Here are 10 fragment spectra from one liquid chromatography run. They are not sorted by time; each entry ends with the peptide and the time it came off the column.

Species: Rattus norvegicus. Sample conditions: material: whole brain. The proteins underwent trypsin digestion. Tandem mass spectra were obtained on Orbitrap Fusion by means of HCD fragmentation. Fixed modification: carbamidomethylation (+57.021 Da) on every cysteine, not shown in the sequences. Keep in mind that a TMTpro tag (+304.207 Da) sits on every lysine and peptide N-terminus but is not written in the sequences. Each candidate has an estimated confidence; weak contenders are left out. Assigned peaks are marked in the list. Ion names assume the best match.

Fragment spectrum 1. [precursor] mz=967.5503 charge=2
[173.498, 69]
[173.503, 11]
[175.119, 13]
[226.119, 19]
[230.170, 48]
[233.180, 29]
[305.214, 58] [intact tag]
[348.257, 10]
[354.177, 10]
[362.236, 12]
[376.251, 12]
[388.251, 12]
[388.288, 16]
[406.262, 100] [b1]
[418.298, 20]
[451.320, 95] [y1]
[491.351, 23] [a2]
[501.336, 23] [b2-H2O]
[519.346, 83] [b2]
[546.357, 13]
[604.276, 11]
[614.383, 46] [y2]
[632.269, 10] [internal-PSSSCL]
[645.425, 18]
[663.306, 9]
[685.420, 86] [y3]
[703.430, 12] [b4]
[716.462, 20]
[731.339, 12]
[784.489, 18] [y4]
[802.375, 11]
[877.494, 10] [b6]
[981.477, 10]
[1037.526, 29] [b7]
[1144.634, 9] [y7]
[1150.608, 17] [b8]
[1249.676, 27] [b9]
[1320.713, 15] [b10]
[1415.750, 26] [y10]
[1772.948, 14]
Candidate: TLPSSSCLVAYK (0.99)
Recorded at 61.8 min

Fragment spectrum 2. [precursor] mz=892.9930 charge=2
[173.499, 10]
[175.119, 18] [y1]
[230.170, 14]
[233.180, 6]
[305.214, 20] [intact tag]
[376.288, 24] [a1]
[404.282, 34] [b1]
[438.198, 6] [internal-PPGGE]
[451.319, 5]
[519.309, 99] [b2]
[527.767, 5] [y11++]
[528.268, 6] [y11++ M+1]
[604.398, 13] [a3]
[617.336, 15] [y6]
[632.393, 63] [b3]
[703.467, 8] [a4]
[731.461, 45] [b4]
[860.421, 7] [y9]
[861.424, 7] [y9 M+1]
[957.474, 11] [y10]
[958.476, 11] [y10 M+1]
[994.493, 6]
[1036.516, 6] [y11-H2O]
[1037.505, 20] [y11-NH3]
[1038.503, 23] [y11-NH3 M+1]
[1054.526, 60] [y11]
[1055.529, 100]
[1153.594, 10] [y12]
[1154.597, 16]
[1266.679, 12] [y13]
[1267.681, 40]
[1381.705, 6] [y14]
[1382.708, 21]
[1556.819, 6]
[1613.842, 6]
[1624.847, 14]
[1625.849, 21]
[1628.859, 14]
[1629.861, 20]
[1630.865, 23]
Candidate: VDIVPPGGENAGSLR (0.99)
Recorded at 51.8 min

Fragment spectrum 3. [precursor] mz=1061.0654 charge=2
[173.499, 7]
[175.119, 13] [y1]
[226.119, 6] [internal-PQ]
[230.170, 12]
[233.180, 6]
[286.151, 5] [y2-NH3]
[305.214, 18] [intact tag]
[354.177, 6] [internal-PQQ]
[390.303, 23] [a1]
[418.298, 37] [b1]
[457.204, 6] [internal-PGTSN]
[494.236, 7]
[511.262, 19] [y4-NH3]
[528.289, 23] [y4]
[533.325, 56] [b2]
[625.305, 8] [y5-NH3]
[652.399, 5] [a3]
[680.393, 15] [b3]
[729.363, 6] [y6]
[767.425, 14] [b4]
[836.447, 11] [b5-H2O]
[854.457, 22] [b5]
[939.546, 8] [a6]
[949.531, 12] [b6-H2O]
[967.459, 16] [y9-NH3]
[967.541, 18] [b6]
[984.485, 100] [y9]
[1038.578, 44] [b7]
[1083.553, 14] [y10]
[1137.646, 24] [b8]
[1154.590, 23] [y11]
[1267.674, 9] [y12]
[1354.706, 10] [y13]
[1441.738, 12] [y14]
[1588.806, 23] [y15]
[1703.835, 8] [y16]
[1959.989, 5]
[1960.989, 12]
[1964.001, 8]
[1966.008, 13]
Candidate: IDFSSIAVPGTSNPQQR (0.99)
Recorded at 73.0 min

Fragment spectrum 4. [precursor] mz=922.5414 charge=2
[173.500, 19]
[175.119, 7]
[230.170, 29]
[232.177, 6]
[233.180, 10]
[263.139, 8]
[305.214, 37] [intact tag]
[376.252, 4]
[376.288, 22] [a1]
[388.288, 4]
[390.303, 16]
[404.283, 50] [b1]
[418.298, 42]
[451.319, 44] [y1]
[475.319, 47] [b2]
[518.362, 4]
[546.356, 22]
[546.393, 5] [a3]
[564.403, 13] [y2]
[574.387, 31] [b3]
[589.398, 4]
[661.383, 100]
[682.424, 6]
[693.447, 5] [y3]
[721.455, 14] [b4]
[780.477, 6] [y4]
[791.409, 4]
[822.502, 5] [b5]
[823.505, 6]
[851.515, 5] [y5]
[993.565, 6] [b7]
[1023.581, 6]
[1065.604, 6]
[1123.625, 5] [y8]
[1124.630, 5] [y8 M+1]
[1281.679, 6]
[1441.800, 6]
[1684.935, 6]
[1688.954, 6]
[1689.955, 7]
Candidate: VAVFTGNASEIK (0.99)
Recorded at 63.3 min

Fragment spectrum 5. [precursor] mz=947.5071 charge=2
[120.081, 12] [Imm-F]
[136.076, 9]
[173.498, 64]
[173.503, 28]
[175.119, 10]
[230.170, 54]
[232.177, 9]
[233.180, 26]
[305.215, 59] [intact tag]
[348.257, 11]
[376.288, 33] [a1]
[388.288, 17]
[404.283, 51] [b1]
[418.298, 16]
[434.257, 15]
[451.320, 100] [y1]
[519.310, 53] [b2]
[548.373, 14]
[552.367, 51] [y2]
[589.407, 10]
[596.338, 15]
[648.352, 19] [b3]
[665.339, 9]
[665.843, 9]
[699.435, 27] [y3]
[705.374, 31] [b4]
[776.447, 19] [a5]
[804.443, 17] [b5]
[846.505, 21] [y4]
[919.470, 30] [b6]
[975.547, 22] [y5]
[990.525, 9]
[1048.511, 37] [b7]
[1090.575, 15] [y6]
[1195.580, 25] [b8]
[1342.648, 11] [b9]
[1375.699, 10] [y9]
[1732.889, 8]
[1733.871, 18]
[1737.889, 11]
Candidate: VDEGVDEFFTK (0.99)
Recorded at 77.0 min

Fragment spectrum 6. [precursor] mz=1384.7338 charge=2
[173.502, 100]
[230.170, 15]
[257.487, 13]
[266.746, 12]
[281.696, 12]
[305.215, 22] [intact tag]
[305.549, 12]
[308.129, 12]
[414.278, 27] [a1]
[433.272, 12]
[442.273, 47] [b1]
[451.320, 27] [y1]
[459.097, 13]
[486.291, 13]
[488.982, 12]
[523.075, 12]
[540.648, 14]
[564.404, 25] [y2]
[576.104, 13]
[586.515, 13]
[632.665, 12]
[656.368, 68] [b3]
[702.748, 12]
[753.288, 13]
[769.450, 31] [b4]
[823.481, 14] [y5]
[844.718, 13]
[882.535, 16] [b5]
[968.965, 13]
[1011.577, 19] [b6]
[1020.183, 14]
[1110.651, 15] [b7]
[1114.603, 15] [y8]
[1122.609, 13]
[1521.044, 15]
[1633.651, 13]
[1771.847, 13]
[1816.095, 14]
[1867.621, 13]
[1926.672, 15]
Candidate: HVDLLEVAQETDGFSGSDLK (0.99)
Recorded at 85.2 min

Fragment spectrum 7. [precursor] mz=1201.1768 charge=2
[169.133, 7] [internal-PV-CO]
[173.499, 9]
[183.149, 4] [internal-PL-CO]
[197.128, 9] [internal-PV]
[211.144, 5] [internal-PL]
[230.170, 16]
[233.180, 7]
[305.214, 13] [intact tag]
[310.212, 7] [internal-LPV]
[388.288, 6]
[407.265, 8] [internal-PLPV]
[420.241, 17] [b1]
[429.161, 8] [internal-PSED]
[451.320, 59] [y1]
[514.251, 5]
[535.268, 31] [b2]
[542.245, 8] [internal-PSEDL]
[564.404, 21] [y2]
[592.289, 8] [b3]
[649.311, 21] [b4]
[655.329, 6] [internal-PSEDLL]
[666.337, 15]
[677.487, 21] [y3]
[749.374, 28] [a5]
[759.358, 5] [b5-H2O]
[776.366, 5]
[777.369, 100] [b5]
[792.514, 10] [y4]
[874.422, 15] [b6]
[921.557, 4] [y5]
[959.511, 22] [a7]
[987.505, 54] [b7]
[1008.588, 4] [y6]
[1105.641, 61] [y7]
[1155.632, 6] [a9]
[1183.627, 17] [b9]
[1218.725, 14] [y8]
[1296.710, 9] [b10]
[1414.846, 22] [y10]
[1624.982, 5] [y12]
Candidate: DDGGQPLPVLPSEDLLK (0.99)
Recorded at 90.4 min

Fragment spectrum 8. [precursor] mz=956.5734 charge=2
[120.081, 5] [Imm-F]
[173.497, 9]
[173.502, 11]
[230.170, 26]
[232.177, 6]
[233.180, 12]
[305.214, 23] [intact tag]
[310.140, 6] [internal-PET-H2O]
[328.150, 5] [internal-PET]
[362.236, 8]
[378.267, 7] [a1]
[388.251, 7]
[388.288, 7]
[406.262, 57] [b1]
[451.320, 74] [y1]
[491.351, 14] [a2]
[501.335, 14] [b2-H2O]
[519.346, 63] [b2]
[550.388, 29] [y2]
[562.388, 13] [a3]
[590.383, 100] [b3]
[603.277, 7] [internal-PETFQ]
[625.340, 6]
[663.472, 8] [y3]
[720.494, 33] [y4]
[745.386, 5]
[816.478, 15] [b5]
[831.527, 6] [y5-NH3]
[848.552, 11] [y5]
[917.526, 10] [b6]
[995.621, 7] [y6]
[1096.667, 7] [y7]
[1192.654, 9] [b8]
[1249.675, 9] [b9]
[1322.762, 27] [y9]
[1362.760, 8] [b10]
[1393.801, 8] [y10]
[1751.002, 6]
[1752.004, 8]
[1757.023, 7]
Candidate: TLAPETFQGLVK (0.99)
Recorded at 79.0 min

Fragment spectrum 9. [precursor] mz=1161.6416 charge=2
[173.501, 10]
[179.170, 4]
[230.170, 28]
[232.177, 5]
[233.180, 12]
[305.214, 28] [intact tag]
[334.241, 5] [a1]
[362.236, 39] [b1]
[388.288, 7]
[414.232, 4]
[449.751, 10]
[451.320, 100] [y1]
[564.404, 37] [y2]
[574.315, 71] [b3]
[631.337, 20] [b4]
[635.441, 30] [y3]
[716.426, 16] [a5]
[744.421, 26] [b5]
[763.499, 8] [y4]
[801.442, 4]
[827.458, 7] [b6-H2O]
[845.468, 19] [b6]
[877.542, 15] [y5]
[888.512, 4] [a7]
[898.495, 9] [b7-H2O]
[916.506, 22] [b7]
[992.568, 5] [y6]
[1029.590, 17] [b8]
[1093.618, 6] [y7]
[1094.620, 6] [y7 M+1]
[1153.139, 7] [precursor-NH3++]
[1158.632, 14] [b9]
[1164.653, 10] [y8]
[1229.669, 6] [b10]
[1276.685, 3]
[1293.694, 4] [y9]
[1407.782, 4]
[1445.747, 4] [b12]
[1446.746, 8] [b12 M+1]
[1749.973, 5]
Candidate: GPDGLTALEATDNQAIK (0.99)
Recorded at 65.4 min

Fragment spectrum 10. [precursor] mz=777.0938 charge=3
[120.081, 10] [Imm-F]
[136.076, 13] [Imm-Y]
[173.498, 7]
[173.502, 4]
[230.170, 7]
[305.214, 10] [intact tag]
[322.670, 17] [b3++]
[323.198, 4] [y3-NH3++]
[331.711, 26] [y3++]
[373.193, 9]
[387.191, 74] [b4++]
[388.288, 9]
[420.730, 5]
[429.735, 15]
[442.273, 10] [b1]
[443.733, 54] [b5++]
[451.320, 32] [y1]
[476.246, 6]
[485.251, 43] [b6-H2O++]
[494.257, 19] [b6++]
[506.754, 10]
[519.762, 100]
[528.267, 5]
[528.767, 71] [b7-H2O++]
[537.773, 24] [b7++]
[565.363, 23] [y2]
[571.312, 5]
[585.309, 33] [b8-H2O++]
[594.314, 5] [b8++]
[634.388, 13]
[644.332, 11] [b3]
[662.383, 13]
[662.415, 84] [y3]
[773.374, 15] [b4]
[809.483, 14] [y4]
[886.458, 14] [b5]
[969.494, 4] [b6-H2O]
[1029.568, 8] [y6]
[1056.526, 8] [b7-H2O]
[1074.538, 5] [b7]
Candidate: HSDELTSLLGYFPNK (0.99)
Recorded at 89.8 min